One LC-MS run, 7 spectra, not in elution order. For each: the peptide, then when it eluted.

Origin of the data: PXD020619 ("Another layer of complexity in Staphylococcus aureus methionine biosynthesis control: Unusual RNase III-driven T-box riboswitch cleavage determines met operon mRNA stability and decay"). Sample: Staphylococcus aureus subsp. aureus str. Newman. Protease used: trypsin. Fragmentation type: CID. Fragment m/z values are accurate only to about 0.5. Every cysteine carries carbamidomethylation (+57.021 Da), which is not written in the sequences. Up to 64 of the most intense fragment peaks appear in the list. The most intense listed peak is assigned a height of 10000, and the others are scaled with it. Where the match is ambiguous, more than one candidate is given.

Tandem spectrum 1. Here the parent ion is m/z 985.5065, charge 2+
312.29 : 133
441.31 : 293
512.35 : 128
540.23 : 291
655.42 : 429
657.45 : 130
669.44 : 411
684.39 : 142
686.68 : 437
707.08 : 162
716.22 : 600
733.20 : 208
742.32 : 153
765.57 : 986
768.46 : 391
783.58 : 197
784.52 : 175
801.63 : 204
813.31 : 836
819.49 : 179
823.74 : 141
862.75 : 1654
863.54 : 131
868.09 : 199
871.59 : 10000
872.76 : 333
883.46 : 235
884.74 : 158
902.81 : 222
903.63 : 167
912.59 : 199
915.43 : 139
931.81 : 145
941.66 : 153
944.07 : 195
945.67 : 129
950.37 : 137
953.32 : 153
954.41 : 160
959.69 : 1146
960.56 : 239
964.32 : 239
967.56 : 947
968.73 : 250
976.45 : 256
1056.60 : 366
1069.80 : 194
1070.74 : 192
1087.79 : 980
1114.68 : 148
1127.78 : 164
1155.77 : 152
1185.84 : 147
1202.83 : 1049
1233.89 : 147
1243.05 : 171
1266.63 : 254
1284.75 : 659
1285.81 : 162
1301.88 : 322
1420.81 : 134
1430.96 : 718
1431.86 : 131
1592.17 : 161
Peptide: IDPDVEVDKGTDALQNLK
ID confidence: 99%
Identified fragments:
441.31: b4
669.44: b6
686.68: y6
716.22: y13^2
765.57: y14^2
768.46: b7
801.63: y7
862.75: y16-H2O^2
871.59: y16^2
883.46: b8
902.81: y8
959.69: y9
960.56: y9 iso1
1087.79: y10
1202.83: y11
1266.63: b12-H2O
1284.75: b12
1285.81: b12 iso1
1301.88: y12
1430.96: y13
1431.86: y13 iso1
Recorded at 89.6 min

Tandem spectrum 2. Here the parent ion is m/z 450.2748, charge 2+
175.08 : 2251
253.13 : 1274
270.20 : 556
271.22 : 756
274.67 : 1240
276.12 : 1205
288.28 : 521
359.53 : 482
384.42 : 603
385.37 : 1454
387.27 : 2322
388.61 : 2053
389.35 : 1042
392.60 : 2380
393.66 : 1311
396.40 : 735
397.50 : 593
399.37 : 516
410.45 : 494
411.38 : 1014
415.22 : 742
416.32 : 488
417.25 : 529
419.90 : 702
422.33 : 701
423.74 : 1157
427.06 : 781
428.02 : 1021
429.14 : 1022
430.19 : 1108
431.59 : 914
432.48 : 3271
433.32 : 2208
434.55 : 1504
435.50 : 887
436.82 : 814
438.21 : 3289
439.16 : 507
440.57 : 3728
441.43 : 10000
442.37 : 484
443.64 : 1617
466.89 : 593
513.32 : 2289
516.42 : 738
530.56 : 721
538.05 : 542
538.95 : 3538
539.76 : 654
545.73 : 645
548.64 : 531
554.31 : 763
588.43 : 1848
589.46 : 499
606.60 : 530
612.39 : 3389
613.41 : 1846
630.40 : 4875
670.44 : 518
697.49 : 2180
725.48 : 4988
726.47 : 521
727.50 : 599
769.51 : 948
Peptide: IRNEVIR
ID confidence: 99%
Identified fragments:
175.08: y1
253.13: b2-NH3
271.22: y2-NH3
288.28: y2
387.27: y3
441.43: prec-H2O^2
513.32: b4
516.42: y4
612.39: b5
630.40: y5
697.49: a6
725.48: b6
726.47: b6 iso1
769.51: y6-NH3
Recorded at 21.9 min

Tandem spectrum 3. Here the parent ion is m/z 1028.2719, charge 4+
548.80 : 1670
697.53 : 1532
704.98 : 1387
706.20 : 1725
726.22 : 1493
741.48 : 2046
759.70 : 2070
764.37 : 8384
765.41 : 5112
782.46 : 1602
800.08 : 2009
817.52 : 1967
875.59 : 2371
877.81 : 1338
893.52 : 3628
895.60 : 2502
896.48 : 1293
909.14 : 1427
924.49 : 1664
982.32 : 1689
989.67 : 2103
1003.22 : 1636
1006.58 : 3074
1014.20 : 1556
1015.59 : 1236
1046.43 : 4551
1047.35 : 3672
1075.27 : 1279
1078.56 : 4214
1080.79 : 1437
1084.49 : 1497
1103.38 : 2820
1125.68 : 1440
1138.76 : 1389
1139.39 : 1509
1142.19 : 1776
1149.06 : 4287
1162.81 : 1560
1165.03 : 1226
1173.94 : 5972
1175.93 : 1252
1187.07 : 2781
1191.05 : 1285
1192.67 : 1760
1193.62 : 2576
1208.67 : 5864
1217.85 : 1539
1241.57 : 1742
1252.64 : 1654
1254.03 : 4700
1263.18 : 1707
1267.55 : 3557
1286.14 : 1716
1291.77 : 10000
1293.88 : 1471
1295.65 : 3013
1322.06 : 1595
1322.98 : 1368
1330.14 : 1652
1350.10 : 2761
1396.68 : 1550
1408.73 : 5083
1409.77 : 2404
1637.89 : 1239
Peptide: THLSDLDIANQSTLQPIKDIAASVGISEDALEPYGHYK
ID confidence: 99%
Identified fragments:
704.98: y12^2
764.37: y6
765.41: y6 iso1
782.46: b7
893.52: y7
895.60: b8
896.48: b8 iso1
1006.58: y8
1046.43: b19^2
1149.06: y32^3 or b33^3
1173.94: b22^2
1192.67: y10
1208.67: b11
1254.03: y35^3
1291.77: y36^3
1295.65: b12
1396.68: b13
1408.73: y12
1409.77: y12 iso1
1637.89: b15
Recorded at 138.6 min

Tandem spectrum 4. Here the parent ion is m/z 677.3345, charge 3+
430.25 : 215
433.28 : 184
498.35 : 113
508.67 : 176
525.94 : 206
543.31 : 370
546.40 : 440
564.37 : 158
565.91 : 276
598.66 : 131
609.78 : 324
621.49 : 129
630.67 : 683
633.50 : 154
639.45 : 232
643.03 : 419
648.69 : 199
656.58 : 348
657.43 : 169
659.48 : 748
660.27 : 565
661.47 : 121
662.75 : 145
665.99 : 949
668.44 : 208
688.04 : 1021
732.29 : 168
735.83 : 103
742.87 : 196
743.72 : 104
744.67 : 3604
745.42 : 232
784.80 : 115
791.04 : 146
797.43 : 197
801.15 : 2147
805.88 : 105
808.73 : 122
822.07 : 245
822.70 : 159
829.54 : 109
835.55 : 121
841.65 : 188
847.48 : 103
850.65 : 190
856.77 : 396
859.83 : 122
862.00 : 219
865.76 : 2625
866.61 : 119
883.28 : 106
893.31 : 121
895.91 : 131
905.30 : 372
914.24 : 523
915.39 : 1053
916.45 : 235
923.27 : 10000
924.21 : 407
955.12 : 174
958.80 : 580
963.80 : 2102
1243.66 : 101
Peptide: NADELLDEDVEKLIEER
ID confidence: 99%
Identified fragments:
430.25: b4
543.31: b5
546.40: y4
565.91: y9^2
630.67: y10^2
659.48: y5
688.04: y11^2
744.67: y12^2
801.15: y13^2
865.76: y14^2
914.24: y15-H2O^2
923.27: y15^2
958.80: y16^2
Recorded at 129.8 min

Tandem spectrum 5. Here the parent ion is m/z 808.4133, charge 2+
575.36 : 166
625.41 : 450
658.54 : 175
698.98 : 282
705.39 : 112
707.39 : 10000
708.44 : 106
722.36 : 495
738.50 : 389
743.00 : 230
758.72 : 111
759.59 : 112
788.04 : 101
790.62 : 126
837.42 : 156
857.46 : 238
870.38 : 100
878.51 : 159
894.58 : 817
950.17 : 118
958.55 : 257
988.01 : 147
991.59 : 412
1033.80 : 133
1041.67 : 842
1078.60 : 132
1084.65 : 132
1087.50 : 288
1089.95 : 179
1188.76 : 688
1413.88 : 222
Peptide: MAPQFFGVISDYLK
ID confidence: 99%
Identified fragments:
575.36: b5
625.41: y5
705.39: b6-NH3
707.39: y12^2
722.36: b6
738.50: y6
743.00: y13^2
878.51: b8
894.58: y8
991.59: b9
1041.67: y9
1078.60: b10
1188.76: y10
1413.88: y12
Recorded at 137.5 min

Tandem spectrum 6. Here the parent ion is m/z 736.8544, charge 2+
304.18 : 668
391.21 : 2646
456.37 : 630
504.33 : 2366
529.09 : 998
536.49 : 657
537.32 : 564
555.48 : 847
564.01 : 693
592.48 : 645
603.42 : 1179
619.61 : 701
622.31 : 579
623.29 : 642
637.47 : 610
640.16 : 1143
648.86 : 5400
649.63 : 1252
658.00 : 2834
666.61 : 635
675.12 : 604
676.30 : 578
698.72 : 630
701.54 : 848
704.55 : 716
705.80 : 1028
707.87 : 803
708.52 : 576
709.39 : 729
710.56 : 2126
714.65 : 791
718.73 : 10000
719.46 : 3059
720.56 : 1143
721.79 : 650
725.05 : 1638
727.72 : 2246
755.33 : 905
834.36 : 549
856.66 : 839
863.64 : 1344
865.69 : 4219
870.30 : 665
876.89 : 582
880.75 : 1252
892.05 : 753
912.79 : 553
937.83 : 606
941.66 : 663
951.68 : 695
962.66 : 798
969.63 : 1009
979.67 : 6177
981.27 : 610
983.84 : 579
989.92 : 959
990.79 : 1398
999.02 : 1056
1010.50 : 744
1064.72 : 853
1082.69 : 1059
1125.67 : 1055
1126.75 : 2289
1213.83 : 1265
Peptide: ASTSFNFDVLSER
ID confidence: 99%
Identified fragments:
304.18: y2
391.21: y3
504.33: y4
564.01: y9^2
603.42: y5
658.00: y11^2
701.54: y12^2 or y6-NH3
718.73: y6
755.33: b7
865.69: y7
941.66: a9
951.68: b9-H2O
962.66: y8-NH3
969.63: b9
979.67: y8
1064.72: b10-H2O
1082.69: b10
1126.75: y9
1213.83: y10
Recorded at 103.3 min

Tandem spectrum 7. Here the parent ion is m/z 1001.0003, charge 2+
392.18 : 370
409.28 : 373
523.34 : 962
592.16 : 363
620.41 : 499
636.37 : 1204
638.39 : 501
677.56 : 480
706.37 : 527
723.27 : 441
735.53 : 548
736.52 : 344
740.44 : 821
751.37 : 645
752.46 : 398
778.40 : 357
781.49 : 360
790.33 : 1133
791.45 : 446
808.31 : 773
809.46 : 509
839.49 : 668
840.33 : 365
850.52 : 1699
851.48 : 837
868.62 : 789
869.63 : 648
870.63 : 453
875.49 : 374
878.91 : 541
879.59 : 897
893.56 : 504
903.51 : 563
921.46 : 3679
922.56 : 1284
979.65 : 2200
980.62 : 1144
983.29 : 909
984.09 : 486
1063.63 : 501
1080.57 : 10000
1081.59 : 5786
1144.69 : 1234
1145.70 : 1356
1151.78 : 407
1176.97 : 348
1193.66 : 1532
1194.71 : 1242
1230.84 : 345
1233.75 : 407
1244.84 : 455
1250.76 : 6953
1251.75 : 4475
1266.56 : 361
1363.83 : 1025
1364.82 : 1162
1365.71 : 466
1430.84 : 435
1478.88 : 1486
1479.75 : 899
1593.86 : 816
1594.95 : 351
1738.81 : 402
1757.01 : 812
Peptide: MLYDDLGITEDVLNYVK
ID confidence: 99%
Identified fragments:
392.18: y3-NH3
409.28: y3
523.34: y4 or b4
620.41: b5-H2O
636.37: y5
638.39: b5
735.53: y6
751.37: b6
752.46: b6 iso1
790.33: b7-H2O
791.45: b7-H2O iso1
808.31: b7
809.46: b7 iso1
850.52: y7
851.48: y7 iso1
878.91: y15^2
893.56: a8
903.51: b8-H2O
921.46: b8
922.56: b8 iso1
979.65: y8
980.62: y8 iso1
1063.63: y9-NH3
1080.57: y9
1081.59: y9 iso1
1193.66: y10
1194.71: y10 iso1
1233.75: y11-NH3
1250.76: y11
1251.75: y11 iso1
1266.56: b11
1363.83: y12
1365.71: b12
1478.88: y13
1479.75: y13 iso1
1593.86: y14
1594.95: y14 iso1
1738.81: b15-NH3
1757.01: y15
Recorded at 143.3 min